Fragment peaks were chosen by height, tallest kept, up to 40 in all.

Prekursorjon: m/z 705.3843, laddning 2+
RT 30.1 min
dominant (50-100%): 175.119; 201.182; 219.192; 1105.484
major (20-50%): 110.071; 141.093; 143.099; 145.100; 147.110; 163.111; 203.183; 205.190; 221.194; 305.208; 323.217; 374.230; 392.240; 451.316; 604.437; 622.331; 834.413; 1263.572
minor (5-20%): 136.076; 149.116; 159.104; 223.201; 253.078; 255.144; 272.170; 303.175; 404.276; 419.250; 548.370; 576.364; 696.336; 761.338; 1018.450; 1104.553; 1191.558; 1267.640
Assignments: 175.119 = y1+; 622.331 = y6+; 834.413 = y8+; 392.240 = b1+; 576.364 = b3+; 548.370 = a3+; 136.076 = Imm-Y
Peptide: (+304.21)-SLAPDYAAAAR (90%)
Mods: an iTRAQ 8-plex tag on the N-terminus; Calculated monoisotopic mass: 1408.7617 Da; Mass error: -5.4 ppm; Share of listed intensity explained: 17%; Cleavages seen: 4 of 10; Protein's organism: Penaeus vannamei; Observed mass: 1408.754 Da; Stretches of unproven order: L2-A3, P4-D5, Y6-A10

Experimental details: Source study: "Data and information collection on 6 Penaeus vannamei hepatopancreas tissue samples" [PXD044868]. Derived from Penaeus vannamei. Sample conditions: material: hepatopancreas; treatment: white spot syndrome virus infection; time: 12 h post infection. Proteolysis was carried out with trypsin. Measured on Q Exactive HF.